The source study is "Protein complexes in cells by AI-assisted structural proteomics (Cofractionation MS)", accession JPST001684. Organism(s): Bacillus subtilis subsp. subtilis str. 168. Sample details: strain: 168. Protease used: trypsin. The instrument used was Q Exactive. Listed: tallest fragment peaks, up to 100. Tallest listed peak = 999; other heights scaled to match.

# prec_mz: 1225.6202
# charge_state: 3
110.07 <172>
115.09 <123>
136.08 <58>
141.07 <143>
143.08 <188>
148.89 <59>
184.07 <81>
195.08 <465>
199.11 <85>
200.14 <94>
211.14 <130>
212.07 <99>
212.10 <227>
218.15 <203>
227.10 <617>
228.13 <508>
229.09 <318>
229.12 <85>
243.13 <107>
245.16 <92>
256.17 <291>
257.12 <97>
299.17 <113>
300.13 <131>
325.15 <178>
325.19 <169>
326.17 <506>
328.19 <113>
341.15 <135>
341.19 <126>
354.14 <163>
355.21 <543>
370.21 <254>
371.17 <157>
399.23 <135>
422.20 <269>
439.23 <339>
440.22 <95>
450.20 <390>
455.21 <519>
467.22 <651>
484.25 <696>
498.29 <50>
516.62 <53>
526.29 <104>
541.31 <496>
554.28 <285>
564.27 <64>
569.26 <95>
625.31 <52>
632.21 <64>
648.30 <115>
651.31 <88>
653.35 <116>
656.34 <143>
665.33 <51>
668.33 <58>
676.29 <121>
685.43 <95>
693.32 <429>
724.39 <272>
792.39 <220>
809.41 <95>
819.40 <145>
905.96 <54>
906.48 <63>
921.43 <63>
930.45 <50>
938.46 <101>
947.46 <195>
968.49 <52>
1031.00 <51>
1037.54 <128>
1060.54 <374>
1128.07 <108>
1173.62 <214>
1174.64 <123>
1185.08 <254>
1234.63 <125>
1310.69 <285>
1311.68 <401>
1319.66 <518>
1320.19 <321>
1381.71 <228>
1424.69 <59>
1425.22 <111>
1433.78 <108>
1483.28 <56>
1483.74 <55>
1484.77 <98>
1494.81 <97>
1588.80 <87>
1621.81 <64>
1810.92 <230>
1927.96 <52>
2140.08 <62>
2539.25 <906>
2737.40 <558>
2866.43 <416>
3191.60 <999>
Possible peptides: unknown
Measured neutral mass: 3673.839 Da